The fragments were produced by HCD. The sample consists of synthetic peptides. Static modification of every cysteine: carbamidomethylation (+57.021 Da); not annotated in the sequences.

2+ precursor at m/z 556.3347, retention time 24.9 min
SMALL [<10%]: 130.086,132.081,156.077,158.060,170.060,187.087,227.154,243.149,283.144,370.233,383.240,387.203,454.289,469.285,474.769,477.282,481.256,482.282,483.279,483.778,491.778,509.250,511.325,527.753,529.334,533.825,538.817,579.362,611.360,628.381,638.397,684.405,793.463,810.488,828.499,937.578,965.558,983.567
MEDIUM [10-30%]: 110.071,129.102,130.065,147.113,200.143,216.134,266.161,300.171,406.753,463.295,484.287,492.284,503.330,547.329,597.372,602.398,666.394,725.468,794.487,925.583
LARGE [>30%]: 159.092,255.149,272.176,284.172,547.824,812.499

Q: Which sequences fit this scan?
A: WLSKLTVHK
How sure: confident, 99%

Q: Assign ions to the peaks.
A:
  110.071 immonium H
  129.102 y1-H2O
  130.086 y1-NH3
  147.113 y1
  159.092 immonium W
  216.134 int SK
  266.161 y2-H2O
  272.176 a2
  284.172 y2
  300.171 b2
  383.240 y3
  387.203 b3
  406.753 y7++
  454.289 y8-H2O++
  463.295 y8++
  474.769 b8-NH3++
  483.279 b8++
  484.287 y4
  547.329 precursor-H2O++
  547.824 precursor-NH3++
  579.362 y5-H2O
  597.372 y5
  611.360 b5-NH3
  628.381 b5
  725.468 y6
  794.487 y7-H2O
  810.488 b7-H2O
  812.499 y7
  828.499 b7
  925.583 y8
  965.558 b8

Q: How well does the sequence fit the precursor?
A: m/z calculated: 556.3348. Resulting error: -0.1 ppm.

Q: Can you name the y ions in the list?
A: y1, y2, y3, y4, y5, y6, y7 and y8.